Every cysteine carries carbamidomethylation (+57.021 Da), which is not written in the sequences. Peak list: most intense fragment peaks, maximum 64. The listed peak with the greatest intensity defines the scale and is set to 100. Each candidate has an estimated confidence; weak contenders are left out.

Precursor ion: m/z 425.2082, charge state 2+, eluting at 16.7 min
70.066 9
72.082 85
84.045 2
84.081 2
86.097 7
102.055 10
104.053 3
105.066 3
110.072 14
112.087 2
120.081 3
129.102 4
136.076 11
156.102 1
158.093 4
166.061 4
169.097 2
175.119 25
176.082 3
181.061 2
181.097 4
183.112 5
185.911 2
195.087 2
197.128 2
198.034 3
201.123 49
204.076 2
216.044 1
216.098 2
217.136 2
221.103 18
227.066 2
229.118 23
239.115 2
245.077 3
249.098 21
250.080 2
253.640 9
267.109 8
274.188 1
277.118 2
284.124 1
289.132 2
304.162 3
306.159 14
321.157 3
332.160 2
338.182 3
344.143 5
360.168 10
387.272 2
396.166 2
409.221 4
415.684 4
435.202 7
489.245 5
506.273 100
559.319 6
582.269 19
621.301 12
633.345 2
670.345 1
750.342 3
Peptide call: VEDPAYR, secure
Molecular formula: C37H56N10O13
Error: -1.2 ppm
Share of listed intensity explained: 66%
Bonds covered: 6 of 6
Protein match: Methionine synthase (metH, Q0RU92)
Taxon: Frankia alni
Order taken from the database: none
Assigned peaks: 70.066 [imm P]; 72.082 [imm V]; 84.045 [imm E-H2O]; 102.055 [imm E]; 112.087 [imm R-NH3]; 136.076 [imm Y]; 158.093 [y1-NH3]; 169.097 [internal PA]; 175.119 [y1]; 201.123 [a2]; 227.066 [internal ED-H2O]; 229.118 [b2]; 245.077 [internal ED]; 253.640 [y4++]; 284.124 [internal DPA]; 321.157 [y2-NH3]; 332.160 [internal PAY]; 338.182 [y2]; 344.143 [b3]; 409.221 [y3]; 489.245 [y4-NH3]; 506.273 [y4]; 621.301 [y5]; 750.342 [y6]

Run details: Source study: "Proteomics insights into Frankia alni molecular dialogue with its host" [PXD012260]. The sample analysed here came from Frankia alni ACN14a. Recorded for this sample: strain: ACN14a. Digestion protease: trypsin. The peptides were measured on Q Exactive.